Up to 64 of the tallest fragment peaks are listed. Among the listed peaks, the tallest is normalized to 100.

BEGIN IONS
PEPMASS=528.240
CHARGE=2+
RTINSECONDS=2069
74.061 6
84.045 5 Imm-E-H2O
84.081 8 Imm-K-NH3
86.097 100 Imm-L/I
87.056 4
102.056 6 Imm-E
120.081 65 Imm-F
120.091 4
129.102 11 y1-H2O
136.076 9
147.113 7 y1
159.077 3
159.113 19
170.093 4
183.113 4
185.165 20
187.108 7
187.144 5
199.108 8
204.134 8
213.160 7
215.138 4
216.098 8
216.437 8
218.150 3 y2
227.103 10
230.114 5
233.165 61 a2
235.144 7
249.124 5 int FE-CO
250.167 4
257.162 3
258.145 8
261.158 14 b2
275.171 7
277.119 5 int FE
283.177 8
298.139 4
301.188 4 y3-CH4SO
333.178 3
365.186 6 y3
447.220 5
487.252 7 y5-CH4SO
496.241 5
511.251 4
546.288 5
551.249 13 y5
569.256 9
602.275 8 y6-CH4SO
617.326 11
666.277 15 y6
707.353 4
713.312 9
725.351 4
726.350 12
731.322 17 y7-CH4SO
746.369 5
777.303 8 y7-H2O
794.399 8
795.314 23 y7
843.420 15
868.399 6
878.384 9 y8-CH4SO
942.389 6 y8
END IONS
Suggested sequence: LFEDGEM(+15.99)AK, 99%
Modifications: oxidation on M7
Calculated mass: 1054.4641 Da
Bonds covered: 7 of 8
Protein's organism: Homo sapiens
Stretches of unproven order: G5-E6
Apparently also in the isolation window: GGTLTQYEGK/2 at m/z 527.26, with 204.13 [y2]; 216.10 [b3]; 333.18 [y3]; 496.24 [y4]; 725.35 [y6]

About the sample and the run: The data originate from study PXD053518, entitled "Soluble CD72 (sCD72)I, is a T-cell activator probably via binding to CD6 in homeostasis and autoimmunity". The sample was prepared from Homo sapiens. The study looks for the receptor of soluble CD72 on activated human CD4+ T cells. V5-tagged sCD72 was cross-linked to activated CD4+ T cells from healthy donors, pulled down with anti-V5 beads, and compared with a control pull-down by in-gel digestion and LC-MS/MS. Conditions of this sample: material: activated CD4+ T cells; clinical group: healthy; extract: anti-V5 immunoprecipitation, in-gel tryptic digest. Peptides were produced with trypsin as the protease. The spectra come from Q Exactive HF, and fragmentation was by HCD.